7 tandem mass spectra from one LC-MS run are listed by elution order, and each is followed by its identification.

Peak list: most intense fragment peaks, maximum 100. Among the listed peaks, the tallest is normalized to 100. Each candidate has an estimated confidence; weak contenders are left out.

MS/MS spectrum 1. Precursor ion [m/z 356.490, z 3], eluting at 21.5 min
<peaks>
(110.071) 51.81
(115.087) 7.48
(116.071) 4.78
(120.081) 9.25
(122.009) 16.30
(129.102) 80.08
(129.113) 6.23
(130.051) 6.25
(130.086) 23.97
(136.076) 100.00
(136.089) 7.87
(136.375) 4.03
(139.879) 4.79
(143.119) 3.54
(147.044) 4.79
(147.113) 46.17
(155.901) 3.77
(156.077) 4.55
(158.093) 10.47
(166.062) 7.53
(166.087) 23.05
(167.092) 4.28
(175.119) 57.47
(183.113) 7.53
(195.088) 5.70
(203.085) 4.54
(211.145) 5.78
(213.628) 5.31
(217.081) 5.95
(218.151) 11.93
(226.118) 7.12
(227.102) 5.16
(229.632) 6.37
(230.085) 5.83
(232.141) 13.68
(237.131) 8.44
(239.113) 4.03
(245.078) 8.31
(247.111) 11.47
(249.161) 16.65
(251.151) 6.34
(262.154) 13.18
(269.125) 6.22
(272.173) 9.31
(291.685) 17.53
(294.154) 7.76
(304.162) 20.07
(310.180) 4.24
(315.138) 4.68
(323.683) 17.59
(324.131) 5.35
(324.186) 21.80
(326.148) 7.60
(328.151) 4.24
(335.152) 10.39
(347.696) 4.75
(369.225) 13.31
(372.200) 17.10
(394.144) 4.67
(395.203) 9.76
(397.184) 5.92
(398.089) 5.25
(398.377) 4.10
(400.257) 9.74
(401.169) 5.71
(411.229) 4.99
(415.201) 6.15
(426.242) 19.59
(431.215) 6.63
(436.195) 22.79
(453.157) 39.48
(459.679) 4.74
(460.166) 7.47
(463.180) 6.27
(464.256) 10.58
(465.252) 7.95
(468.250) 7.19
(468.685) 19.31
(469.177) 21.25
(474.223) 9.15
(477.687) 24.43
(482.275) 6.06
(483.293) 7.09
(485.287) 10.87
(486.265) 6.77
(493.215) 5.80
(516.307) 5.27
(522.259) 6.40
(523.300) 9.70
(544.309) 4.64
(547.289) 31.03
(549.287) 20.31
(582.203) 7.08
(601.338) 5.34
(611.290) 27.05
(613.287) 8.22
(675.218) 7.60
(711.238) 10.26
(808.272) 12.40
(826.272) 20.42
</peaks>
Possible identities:
1. LKDEEC(mmts)ER (prob. 99%)
Chemical formula: C41H70N12O17S2
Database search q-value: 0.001
Precursor neutral mass: 1066.448 Da
Fragment assignments: immonium R 129.113, y1-NH3 158.093, y1 175.119, y2 304.162, y3 453.157, b4-H2O 468.250, y7-H2O²⁺ 468.685, y7-NH3²⁺ 469.177, y7²⁺ 477.687, y4 582.203, y5 711.238, y6 826.272

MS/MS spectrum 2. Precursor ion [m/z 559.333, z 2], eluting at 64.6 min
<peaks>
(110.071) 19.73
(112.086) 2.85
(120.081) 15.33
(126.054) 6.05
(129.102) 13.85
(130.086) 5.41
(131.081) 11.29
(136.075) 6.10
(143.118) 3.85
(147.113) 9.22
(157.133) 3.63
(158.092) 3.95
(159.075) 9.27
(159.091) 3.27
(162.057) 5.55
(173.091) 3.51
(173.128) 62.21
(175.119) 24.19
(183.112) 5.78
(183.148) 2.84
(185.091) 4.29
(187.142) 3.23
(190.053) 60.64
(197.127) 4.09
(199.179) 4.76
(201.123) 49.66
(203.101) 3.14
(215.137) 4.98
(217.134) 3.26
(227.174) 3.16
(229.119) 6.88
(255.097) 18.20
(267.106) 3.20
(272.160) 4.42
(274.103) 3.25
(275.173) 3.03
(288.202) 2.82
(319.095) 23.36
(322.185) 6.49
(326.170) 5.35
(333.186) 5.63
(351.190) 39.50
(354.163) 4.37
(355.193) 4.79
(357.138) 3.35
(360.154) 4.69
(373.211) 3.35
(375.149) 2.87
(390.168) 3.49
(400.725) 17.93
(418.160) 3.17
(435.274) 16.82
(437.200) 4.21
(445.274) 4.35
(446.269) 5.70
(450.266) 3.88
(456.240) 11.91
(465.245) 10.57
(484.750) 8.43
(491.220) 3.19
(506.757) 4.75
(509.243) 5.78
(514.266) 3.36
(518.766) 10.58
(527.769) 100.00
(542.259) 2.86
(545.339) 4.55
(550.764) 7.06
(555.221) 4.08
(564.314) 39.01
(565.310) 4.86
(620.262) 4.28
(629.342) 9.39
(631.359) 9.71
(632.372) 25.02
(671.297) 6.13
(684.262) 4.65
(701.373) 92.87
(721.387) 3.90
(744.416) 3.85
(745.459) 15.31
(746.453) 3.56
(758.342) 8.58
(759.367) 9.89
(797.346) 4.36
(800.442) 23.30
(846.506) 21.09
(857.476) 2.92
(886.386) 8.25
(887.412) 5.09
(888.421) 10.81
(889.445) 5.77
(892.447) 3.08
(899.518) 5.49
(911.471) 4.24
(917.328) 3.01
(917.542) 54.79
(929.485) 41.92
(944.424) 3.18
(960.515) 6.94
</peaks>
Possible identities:
1. TVATLSVLGTR (prob. 99%)
Chemical formula: C48H88N14O16
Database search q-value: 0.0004
Precursor neutral mass: 1116.651 Da
Fragment assignments: immonium R-NH3 112.086, y1-NH3 158.092, a2 173.128, y1 175.119, b2-H2O 183.112, b2 201.123, b3 272.160, y3 333.186, b4-H2O 355.193, b4 373.211, y4 446.269, y9-H2O²⁺ 450.266, y5 545.339, y6 632.372, y7 745.459, y8 846.506, y9 917.542

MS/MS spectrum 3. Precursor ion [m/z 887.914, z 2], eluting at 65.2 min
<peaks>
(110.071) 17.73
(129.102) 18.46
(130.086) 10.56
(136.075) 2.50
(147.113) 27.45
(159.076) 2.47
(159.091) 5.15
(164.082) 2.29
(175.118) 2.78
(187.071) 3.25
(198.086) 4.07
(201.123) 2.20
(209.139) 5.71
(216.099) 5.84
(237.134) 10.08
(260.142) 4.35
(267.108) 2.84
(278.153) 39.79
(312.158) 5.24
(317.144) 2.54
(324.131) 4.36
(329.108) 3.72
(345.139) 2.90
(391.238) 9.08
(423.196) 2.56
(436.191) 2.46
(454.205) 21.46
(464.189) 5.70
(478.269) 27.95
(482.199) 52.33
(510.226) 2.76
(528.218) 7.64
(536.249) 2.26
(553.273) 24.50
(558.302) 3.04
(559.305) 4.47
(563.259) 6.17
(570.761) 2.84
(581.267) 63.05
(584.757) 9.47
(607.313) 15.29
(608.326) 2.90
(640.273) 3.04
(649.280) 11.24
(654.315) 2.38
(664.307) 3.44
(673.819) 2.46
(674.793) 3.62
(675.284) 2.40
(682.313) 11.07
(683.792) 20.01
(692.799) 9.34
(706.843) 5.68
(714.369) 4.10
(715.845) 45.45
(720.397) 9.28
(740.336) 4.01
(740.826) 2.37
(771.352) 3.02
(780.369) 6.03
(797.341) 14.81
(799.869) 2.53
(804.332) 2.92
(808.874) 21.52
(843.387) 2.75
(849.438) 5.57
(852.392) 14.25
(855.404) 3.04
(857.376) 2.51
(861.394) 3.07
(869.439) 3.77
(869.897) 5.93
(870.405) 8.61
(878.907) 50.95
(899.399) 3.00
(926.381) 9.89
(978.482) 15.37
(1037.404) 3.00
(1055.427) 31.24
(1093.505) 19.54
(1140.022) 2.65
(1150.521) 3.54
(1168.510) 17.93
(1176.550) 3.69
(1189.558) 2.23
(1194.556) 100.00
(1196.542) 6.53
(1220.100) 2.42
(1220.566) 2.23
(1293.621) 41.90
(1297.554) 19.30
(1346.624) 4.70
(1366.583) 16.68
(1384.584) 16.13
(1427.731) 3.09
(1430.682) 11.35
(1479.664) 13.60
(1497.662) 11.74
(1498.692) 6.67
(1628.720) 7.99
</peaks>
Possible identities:
1. ASGEHVTDEEIESLMK (prob. 99%)
Chemical formula: C73H119N19O30S
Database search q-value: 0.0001
Protein: Troponin C, skeletal muscle (Tnnc2, Q304F3)
Precursor neutral mass: 1773.813 Da
Fragment assignments: immonium H 110.071, y1-H2O 129.102, y1-NH3 130.086, y1 147.113, b2 159.076, int. GE 187.071, b3-H2O 198.086, int. VT 201.123, int. HV-CO 209.139, b3 216.099, int. HV 237.134, y2-H2O 260.142, int. EH 267.108, y2 278.153, a4 317.144, int. GEH 324.131, b4 345.139, y3 391.238, int. GEHV 423.196, a5 454.205, b5-H2O 464.189, y4 478.269, b5 482.199, b10²⁺ 528.218, a6 553.273, b6-H2O 563.259, b6 581.267, b11²⁺ 584.757, y5 607.313, b12-H2O²⁺ 640.273, b12²⁺ 649.280, b7-H2O 664.307, b7 682.313, b13-H2O²⁺ 683.792, b13²⁺ 692.799, y12-H2O²⁺ 706.843, y12²⁺ 715.845, y6 720.397, b14-H2O²⁺ 740.336, y13²⁺ 780.369, b8 797.341, y14-H2O²⁺ 799.869, y14²⁺ 808.874, y15-H2O²⁺ 843.387, y7 849.438, y15²⁺ 852.392, prec-H2O²⁺ 878.907, b9 926.381, y8 978.482, b10 1055.427, y9 1093.505, b11 1168.510, y10-H2O 1176.550, y10 1194.556, y11 1293.621, b12 1297.554, b13-H2O 1366.583, b13 1384.584, y12 1430.682, b14-H2O 1479.664, b14 1497.662, b15 1628.720

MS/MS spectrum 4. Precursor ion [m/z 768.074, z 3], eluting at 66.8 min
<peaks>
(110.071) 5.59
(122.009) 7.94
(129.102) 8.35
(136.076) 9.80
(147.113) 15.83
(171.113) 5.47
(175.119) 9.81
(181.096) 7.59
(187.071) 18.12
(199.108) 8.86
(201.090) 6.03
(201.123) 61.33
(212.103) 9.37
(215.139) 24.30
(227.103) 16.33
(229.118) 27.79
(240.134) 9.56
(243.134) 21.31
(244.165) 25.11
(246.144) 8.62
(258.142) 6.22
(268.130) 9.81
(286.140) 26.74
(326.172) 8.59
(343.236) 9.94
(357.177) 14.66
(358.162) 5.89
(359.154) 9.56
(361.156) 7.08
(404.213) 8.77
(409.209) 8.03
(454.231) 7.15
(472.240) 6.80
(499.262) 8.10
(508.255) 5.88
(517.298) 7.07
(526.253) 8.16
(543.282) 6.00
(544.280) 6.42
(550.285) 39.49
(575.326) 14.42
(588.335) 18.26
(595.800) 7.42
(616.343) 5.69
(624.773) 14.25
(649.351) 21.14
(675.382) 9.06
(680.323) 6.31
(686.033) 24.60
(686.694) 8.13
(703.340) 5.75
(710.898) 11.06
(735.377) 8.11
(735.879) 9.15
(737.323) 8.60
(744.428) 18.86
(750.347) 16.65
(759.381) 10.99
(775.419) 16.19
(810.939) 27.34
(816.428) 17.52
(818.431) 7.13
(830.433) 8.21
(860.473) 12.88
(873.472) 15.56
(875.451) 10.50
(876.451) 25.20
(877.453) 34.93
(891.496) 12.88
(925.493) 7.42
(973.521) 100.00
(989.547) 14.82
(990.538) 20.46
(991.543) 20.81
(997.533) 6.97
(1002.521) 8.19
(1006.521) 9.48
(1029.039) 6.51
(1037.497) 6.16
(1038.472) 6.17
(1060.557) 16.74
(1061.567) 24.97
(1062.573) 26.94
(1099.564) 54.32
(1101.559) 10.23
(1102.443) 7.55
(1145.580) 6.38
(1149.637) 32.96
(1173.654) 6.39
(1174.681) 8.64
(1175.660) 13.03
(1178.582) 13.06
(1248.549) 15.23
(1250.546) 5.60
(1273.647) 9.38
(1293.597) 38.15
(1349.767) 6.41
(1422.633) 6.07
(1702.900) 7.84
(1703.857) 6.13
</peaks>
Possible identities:
1. DIQPEVAEATVPGRPGAELQPK (prob. 99%)
Chemical formula: C100H164N28O34
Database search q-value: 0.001
Protein: Mitochondrial proton/calcium exchanger protein (Letm1, Q5XIN6)
Precursor neutral mass: 2301.200 Da
Fragment assignments: y1-H2O 129.102, y1 147.113, a2 201.123, b2 229.118, y2 244.165, int. PEV 326.172, b3 357.177, b4 454.231, int. PEVAE 526.253, y11²⁺ 575.326, y12-NH3²⁺ 616.343, y19³⁺ 649.351, y13²⁺ 675.382, y14²⁺ 710.898, y15²⁺ 775.419, y16²⁺ 810.939, y17²⁺ 860.473, y19²⁺ 973.521, y20-NH3²⁺ 1029.039, y11 1149.637, y17-NH3 1702.900

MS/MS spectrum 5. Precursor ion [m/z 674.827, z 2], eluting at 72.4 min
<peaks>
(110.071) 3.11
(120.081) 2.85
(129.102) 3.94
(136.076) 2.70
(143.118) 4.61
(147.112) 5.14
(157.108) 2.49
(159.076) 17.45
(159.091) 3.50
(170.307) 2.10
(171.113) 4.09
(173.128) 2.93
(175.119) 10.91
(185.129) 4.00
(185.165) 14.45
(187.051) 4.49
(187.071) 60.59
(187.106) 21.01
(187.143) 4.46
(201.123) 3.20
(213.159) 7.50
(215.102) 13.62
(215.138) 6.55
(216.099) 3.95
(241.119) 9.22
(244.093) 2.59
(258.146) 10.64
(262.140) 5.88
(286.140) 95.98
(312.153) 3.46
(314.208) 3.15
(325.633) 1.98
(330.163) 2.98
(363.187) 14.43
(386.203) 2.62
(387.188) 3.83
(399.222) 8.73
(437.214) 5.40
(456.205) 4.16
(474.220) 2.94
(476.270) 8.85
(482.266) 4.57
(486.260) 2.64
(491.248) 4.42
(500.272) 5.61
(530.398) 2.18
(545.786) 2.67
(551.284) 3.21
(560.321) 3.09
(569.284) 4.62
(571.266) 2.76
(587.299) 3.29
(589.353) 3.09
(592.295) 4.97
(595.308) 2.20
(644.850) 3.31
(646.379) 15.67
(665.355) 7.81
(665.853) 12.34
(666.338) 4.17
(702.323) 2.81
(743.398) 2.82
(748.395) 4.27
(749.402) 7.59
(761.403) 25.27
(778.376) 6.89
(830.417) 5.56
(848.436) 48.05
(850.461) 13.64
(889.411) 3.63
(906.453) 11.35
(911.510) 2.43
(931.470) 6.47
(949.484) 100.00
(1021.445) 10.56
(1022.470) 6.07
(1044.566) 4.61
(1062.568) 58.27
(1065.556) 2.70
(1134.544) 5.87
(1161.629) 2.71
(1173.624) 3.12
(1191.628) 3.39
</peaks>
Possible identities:
1. DVLDQWTNTEK (prob. 90%)
Chemical formula: C58H89N15O22
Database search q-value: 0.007
Protein: Acyl-coenzyme A synthetase ACSM3, mitochondrial (Acsm3, Q6SKG1)
Precursor neutral mass: 1347.639 Da
Fragment assignments: y1-H2O 129.102, y1 147.112, immonium W 159.091, a2 187.106, b2 215.102, y2-H2O 258.146, y4-NH3 474.220, y4 491.248, b5 571.266, y5 592.295, y6 778.376, y7-NH3 889.411, y8 1021.445, y9 1134.544

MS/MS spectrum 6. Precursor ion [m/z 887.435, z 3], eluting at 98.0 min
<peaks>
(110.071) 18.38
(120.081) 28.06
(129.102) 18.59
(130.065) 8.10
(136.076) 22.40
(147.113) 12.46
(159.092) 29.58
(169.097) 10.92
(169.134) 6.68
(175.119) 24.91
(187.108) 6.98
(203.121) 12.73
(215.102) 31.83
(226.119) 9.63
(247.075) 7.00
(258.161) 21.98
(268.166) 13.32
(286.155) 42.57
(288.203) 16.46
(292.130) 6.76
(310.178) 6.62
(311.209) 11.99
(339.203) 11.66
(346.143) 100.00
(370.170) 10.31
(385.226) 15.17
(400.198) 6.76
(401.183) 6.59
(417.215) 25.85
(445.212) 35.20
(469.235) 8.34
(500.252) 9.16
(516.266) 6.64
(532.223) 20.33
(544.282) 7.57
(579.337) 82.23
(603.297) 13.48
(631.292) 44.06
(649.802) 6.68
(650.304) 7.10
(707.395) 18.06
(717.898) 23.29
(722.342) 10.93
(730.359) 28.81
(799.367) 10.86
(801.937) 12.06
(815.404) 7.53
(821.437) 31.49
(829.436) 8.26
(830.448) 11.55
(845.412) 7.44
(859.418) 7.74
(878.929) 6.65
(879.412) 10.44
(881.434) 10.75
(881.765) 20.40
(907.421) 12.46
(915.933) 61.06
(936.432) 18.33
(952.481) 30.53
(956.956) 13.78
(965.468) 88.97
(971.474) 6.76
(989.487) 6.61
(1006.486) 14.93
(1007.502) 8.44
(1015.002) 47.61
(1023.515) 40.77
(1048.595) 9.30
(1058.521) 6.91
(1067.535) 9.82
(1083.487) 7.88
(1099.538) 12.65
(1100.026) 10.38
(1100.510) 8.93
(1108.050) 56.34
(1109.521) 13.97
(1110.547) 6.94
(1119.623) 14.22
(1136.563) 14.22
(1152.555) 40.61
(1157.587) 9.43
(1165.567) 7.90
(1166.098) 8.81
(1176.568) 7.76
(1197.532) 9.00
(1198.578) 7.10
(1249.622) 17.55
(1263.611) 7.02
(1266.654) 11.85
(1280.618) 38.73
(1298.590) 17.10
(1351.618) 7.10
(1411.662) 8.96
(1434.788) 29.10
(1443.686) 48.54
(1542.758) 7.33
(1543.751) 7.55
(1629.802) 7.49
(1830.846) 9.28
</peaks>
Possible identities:
1. VDMVWVVGGSSVYQEAMNQPGHLR selected as M+1 (prob. 90%)
Chemical formula: C116H179N33O35S2
Precursor neutral mass: 2659.283 Da (M+1 peak)
Fragment assignments: immonium H 110.071, immonium Y 136.076, immonium W 159.092, y1 175.119, a2 187.108, b2 215.102, int. QP 226.119, int. DM 247.075, int. VW-CO 258.161, int. VW 286.155, y2 288.203, int. YQ 292.130, b3 346.143, int. VWV 385.226, a4 417.215, b4 445.212, int. MVWV 516.266, int. DMVW 532.223, y5 579.337, a5 603.297, b5 631.292, y6 707.395, y12²⁺ 722.342, b6 730.359, y14²⁺ 815.404, y7 821.437, b7 829.436, y17-NH3²⁺ 907.421, y17²⁺ 915.933, y8 952.481, y18-NH3²⁺ 956.956, y18²⁺ 965.468, y9-NH3 1006.486, y19²⁺ 1015.002, y9 1023.515, b11-H2O 1099.538, y20²⁺ 1108.050, y10 1152.555, y21²⁺ 1157.587, y11 1280.618, y12 1443.686, y13 1542.758, y13 iso1 1543.751, y17 1830.846

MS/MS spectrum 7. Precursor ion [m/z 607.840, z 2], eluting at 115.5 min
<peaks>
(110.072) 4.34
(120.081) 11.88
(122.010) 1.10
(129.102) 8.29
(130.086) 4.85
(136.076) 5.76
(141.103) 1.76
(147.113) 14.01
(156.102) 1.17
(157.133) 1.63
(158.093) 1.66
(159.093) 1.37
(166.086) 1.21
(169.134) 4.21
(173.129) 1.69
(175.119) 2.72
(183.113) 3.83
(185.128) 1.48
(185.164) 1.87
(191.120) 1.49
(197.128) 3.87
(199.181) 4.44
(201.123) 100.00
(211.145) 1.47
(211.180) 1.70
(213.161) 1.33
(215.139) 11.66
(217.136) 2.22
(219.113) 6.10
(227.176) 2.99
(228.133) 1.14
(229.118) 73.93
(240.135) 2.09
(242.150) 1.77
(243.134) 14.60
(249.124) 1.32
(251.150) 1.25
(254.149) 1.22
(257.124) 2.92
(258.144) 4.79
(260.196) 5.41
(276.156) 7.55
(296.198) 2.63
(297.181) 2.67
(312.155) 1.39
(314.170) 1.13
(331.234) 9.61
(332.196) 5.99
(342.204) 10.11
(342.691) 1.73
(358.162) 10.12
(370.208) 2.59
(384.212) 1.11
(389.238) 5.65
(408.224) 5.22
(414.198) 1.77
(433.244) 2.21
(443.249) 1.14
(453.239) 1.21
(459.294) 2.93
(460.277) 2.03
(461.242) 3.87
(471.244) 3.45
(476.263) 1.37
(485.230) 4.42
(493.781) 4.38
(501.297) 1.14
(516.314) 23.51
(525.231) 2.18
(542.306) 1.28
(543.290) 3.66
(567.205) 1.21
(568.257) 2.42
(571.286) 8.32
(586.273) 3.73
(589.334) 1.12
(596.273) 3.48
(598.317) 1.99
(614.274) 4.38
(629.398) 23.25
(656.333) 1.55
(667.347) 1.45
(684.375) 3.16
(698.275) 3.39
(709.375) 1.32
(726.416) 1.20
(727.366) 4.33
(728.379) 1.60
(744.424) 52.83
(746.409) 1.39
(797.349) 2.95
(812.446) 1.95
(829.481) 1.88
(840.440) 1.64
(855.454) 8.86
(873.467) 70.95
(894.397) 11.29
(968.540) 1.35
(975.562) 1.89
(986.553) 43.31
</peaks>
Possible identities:
1. DLLEDLGQALK (prob. 99%)
Chemical formula: C53H91N13O19
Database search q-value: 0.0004
Protein: Cystathionine gamma-lyase (Cth, P18757)
Precursor neutral mass: 1213.665 Da
Fragment assignments: y1-H2O 129.102, y1-NH3 130.086, y1 147.113, int. AL-CO 157.133, int. AL 185.128, int. LL-CO 199.181, a2 201.123, int. LE-CO 215.139, int. LL 227.176, b2 229.118, int. LE 243.134, int. GQA 257.124, y2 260.196, y3 331.234, b3 342.204, int. LED 358.162, int. LGQA 370.208, int. DLGQ 414.198, a4 443.249, b4-H2O 453.239, y4 459.294, b4 471.244, y9²⁺ 493.781, y5 516.314, b5-H2O 568.257, b5 586.273, y6 629.398, y7-H2O 726.416, y7 744.424, y8-H2O 855.454, y8 873.467, y9-H2O 968.540, y9 986.553

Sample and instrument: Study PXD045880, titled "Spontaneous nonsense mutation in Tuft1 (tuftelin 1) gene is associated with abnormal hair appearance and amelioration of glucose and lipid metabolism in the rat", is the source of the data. The sample originates from Rattus norvegicus. Protease: trypsin. The instrument in this experiment was Orbitrap Exploris 480; ions were fragmented by HCD.